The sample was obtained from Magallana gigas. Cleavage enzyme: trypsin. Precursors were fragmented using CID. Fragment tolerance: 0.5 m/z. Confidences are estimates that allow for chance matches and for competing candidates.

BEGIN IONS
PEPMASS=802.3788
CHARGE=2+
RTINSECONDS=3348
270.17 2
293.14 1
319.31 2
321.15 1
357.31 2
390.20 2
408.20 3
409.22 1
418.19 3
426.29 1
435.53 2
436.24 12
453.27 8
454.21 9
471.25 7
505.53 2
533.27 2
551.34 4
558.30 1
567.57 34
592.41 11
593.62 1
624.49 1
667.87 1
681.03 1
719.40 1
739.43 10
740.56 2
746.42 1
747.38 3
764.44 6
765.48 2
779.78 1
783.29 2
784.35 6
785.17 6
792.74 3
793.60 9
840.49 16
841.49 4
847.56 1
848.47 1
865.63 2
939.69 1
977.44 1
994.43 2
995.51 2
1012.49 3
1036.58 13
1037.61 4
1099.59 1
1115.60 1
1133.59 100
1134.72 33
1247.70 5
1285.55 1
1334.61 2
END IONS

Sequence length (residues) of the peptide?
Peptide length = 15 residues.

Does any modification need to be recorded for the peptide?
Nope.

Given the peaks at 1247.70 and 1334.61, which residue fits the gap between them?
Between the peaks lies a gap of 86.91, matching serine (S), for which the residue mass is 87.03.

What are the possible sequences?
GPDSNPPVTFSWSGR
Confidence: 99%

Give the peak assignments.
[(453.27, "b5-H2O"), (454.21, "b5-NH3"), (471.25, "b5"), (551.34, "b6-NH3"), (567.57, "y10++"), (592.41, "y5"), (739.43, "y6"), (740.56, "y6 isotope"), (747.38, "b8-NH3"), (764.44, "b8"), (765.48, "b8 isotope"), (793.60, "p-H2O++"), (840.49, "y7"), (841.49, "y7 isotope"), (1012.49, "b10"), (1036.58, "y9"), (1037.61, "y9 isotope"), (1099.59, "b11"), (1133.59, "y10"), (1134.72, "y10 isotope"), (1247.70, "y11"), (1334.61, "y12")]

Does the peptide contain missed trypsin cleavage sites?
No missed cleavages.

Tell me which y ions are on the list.
y5, y6, y7, y9, y10, y11 and y12.

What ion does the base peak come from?
For m/z 1133.59, the assignment is y10: the last 10 residues (PPVTFSWSGR), charge 1+.

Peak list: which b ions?
b5, b8, b10 and b11.